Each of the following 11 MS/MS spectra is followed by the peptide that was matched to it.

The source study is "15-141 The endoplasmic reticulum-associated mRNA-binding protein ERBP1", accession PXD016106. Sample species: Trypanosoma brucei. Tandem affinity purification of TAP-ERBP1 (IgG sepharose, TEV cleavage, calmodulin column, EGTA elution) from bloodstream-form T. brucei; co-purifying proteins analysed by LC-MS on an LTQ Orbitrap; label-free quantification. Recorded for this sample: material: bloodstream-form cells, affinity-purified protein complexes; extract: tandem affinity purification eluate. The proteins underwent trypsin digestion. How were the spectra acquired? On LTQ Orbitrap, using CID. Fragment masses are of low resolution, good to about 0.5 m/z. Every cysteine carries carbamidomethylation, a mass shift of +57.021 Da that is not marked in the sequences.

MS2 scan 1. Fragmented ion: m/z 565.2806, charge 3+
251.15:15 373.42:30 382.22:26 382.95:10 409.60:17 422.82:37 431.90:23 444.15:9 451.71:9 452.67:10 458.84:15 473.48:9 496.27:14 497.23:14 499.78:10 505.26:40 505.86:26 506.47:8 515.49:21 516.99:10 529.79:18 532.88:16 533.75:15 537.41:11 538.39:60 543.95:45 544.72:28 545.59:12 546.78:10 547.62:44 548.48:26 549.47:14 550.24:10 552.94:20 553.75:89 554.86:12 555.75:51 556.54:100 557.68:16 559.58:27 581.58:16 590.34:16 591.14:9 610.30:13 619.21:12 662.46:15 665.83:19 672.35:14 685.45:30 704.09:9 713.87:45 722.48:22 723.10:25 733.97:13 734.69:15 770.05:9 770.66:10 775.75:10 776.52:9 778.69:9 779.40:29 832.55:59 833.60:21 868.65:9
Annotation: y(5) 515.49 | y(7) +IG 685.45 | y(8) +M(ox) 832.55 | y(10)++ +TV 516.99 | y(13)++ +CNH 722.48 | b(2) +HL 251.15 | b(5) +CNH 662.46 | b(7)++ +TV 431.90 | b(8)++ +M(ox) 505.26 | b(10)++ +IG 590.34 | b(11)++ +G 619.21 | b(7)-H2O++ or y(12)-H2O+++ 422.82 | parent-H2O+++ 559.58 | y(8) isotope 833.60
Proposed sequence: HLCNHTVM(ox)IGGPVSR
Conf.: very high

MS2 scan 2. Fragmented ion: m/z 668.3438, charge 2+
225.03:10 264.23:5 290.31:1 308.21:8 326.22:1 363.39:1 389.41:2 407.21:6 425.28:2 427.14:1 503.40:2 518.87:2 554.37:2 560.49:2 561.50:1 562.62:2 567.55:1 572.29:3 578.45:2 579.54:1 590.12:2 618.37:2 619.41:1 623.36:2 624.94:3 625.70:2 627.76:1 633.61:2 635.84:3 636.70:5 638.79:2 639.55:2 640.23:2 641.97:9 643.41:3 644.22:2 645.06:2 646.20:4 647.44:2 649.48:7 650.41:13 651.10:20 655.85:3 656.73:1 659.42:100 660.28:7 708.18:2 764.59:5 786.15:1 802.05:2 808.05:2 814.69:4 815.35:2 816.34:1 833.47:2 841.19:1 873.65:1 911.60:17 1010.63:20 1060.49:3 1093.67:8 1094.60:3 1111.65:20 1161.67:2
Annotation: y(4) 503.40 | y(5) +F 650.41 | y(6) +N 764.59 | y(7) +F 911.60 | y(8) +V 1010.63 | y(9) +T 1111.65 | y(10)++ +H 624.94 | b(2) +SH 225.03 | b(4) +TV 425.28 | b(5) +F 572.29 | b(9) 1060.49 | y(9)-H2O 1093.67 | b(3)-H2O 308.21 | b(4)-H2O 407.21 | b(5)-H2O 554.37 | b(7)-H2O 815.35 | parent-H2O++ 659.42
Proposed sequence: SHTVFNFNLTR
Conf.: very high

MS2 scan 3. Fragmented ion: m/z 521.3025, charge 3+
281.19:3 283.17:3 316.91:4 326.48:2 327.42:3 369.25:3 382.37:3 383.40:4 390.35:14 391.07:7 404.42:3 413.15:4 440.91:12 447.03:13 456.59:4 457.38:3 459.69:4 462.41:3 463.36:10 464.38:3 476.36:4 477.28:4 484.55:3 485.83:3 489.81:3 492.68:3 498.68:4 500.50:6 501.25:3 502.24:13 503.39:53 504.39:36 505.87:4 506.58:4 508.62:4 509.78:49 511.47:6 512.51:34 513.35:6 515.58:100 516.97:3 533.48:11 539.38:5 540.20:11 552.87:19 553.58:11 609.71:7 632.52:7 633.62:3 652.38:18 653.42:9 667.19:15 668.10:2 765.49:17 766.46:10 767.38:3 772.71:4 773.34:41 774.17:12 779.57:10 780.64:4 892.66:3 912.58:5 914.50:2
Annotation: y(3) +TKR 404.42 | y(4) +E 533.48 | y(5) +V 632.52 | y(6) +F 779.57 | y(6)++ 390.35 | y(7) +I 892.66 | y(7)++ 447.03 | y(8)++ +L 503.39 | y(9)++ +V 552.87 | y(11)++ +DL 667.19 | b(5)-H2O 539.38 | b(6)-H2O 652.38 | b(7)-H2O 765.49 | y(5) isotope 633.62 | b(6)-H2O isotope 653.42 | b(7)-H2O isotope 766.46 | y(6) isotope 780.64
Proposed sequence: QTDLVLIFVETKR
Conf.: very high

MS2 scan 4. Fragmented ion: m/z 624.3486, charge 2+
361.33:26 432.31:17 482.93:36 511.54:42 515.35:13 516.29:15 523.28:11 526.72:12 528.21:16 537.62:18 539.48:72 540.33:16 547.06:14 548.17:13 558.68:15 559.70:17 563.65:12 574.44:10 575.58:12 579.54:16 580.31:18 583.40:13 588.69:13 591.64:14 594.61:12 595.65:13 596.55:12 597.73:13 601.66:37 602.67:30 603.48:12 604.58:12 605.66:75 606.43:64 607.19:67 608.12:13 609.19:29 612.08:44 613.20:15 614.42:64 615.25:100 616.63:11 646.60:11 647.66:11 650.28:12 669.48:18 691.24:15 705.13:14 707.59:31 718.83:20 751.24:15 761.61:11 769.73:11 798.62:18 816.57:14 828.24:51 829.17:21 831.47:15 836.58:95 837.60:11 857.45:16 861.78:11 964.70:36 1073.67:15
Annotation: y(2) +WR 361.33 | y(3) +A 432.31 | y(4) +F 579.54 | y(5) +Q 707.59 | y(6) +E 836.58 | y(7) +K 964.70 | y(7)++ 482.93 | y(8)++ +I 539.48 | b(6) 669.48 | b(7) +F 816.57 | b(9) +AW 1073.67 | b(7)-H2O 798.62 | parent-H2O++ 615.25 | y(6) isotope 837.60
Proposed sequence: GLIKEQFAWR
Conf.: very high

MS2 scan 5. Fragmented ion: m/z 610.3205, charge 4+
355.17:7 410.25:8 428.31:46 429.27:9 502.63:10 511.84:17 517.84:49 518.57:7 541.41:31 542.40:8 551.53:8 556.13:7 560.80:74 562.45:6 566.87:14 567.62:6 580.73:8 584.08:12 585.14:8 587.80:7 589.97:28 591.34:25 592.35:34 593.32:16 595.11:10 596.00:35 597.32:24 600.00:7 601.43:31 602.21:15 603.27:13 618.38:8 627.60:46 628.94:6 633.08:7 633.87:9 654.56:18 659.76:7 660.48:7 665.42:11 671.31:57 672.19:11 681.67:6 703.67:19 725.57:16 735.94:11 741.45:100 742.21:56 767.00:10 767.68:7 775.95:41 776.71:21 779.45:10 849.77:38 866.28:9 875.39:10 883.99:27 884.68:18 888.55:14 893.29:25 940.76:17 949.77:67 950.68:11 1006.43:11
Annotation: y(4) 428.31 | y(5) +I 541.41 | y(6) +I 654.56 | y(7) +S 741.45 | y(8) +F 888.55 | y(10)++ +MT 560.80 | y(15)++ 875.39 | b(10)++ 659.76 | b(11)++ +M 725.57 | b(12)+++ +T 517.84 | b(13)++ +F 849.77 | b(13)+++ 566.87 | b(14)++ +S 893.29 | b(14)+++ 596.00 | b(15)++ +I 949.77 | b(16)++ +I 1006.43 | b(16)+++ 671.31 | b(17)+++ +P 703.67 | y(4)-H2O 410.25 | b(12)++ or y(19)+++ 775.95 | y(4) isotope 429.27 | y(5) isotope 542.40
Proposed sequence: LREQYPDRIM(ox)MTFSIIPSPK
Conf.: high
Alternatives: LREQYPDRIMM(ox)TFSIIPSPK - very low
Positional isomers that this scan does not fully resolve.

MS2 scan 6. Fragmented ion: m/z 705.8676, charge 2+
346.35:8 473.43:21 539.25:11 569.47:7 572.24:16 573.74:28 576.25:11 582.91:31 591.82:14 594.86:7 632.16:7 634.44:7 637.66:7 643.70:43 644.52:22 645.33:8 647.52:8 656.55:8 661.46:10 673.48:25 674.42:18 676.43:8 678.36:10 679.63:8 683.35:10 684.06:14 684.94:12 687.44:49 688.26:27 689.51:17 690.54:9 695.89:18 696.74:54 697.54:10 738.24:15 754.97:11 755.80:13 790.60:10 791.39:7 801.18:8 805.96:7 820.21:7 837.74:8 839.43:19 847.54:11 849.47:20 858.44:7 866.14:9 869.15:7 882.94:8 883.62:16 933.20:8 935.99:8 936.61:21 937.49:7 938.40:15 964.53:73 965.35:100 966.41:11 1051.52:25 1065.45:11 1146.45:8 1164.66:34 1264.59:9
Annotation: y(4) 346.35 | y(9) 849.47 | y(10) +D 964.53 | y(11)++ +L 539.25 | y(12) +S 1164.66 | y(12)++ 582.91 | y(13)++ +F 656.55 | b(10) 1065.45 | b(13) +AGA 1264.59 | parent-H2O++ 696.74
Proposed sequence: VFSLDM(ox)GSLVAGAK
Conf.: very high

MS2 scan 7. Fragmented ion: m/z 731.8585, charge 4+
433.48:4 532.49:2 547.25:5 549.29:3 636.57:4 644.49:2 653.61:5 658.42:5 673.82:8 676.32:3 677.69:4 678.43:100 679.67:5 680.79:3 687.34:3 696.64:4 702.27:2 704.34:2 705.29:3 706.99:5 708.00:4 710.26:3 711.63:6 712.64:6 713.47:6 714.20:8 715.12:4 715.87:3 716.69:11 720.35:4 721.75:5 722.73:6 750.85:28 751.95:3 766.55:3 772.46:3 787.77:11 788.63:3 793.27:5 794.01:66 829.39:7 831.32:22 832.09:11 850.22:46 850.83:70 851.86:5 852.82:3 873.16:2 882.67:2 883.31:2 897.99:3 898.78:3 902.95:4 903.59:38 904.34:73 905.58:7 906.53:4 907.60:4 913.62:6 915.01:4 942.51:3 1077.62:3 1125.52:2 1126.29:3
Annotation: y(21)+++ 750.85 | y(23)+++ +LE 831.32 | y(24)+++ +G 850.22 | y(25)+++ +C 903.59 | b(5) 547.25 | b(6) +E 676.32 | b(14)++ 714.20 | y(22)-H2O+++ or y(22)-NH3+++ 787.77
Proposed sequence: TDCGLEPLVEGAKGEQM(ox)TAGLDGYIKR
Conf.: high

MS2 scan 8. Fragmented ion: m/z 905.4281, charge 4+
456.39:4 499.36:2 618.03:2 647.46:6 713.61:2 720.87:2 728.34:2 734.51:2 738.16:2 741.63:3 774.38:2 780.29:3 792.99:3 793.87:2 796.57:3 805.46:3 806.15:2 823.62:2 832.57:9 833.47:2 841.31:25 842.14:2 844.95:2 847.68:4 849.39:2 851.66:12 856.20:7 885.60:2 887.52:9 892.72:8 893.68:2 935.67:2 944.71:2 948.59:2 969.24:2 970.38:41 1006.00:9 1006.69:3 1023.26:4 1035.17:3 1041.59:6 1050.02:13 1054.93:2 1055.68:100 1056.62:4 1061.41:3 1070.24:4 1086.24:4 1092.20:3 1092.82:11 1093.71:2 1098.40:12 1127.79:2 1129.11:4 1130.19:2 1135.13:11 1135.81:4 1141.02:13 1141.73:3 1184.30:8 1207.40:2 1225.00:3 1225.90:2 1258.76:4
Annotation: y(4) 499.36 | y(16)++ 970.38 | y(20)++ 1184.30 | y(29)+++ 1141.02 | b(4) 456.39 | b(8) 935.67 | b(15)++ 841.31
Proposed sequence: AQQQPPREGLM(ox)NDQAPQEERQPTEESEPVQR
Conf.: very high

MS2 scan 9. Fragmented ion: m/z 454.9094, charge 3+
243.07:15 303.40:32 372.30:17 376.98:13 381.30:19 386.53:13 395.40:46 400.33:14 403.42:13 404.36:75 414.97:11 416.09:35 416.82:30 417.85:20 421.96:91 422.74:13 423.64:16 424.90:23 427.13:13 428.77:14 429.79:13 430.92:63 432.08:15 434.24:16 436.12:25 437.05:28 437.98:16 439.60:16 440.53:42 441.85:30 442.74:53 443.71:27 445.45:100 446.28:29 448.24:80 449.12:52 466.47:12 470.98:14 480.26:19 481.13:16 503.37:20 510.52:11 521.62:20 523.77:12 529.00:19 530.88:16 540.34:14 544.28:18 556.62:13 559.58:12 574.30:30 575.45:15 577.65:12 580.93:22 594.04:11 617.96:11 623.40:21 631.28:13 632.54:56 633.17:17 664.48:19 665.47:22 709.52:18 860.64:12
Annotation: y(3) +GAR 303.40 | y(4) +T 404.36 | y(5) +V 503.37 | y(6) +A 574.30 | y(8)++ +PQ 400.33 | y(12)++ 632.54 | b(7)++ 395.40 | b(8) +A 860.64 | b(8)++ 430.92 | b(9)++ +V 480.26 | b(10)++ +T 530.88 | b(11)++ +G 559.58 | b(8)-H2O++ or y(12)+++ 421.96 | y(6) isotope 575.45
Proposed sequence: VPEHTPQAVTGAR
Conf.: very high

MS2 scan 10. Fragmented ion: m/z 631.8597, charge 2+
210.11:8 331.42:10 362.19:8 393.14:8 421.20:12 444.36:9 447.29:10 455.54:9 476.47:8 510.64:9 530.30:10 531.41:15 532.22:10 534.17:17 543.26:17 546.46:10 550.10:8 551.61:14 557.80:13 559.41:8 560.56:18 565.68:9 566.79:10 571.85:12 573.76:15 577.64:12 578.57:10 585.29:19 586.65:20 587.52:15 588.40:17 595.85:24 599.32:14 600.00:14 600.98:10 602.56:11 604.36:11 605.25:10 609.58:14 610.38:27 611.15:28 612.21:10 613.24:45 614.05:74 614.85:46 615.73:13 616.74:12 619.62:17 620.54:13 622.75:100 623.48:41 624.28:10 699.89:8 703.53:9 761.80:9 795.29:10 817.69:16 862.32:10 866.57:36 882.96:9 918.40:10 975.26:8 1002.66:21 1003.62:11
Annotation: y(4) 444.36 | y(10) 1002.66 | b(4) 447.29 | b(5) +S 534.17 | b(9) 918.40 | parent-H2O++ 622.75 | y(10) isotope 1003.62
Proposed sequence: LM(ox)VSSLTAVGLR
Conf.: very high

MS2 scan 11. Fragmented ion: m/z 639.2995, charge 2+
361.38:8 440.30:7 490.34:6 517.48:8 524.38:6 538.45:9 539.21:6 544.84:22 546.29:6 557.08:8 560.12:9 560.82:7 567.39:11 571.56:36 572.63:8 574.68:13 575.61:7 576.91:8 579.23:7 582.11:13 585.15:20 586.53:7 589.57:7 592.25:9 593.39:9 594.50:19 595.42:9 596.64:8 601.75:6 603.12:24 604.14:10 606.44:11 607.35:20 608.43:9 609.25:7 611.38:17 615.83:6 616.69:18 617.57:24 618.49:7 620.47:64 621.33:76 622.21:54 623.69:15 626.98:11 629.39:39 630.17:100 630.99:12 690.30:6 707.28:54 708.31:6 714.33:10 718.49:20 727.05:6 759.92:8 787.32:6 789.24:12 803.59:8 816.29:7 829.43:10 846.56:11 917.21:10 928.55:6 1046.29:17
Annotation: y(3) +EGR 361.38 | y(5) +PI 571.56 | y(6) +F 718.49 | y(7) +Q 846.56 | y(9)++ +NQ 544.84 | b(4) 560.12 | b(5) +F 707.28 | y(7)-NH3 829.43 | b(5)-NH3 690.30 | b(6)-NH3 787.32 | parent-H2O++ 630.17 | y(5) isotope 572.63 | b(5) isotope 708.31
Proposed sequence: (ac)-M(ox)NQQFPIEGR
Conf.: very high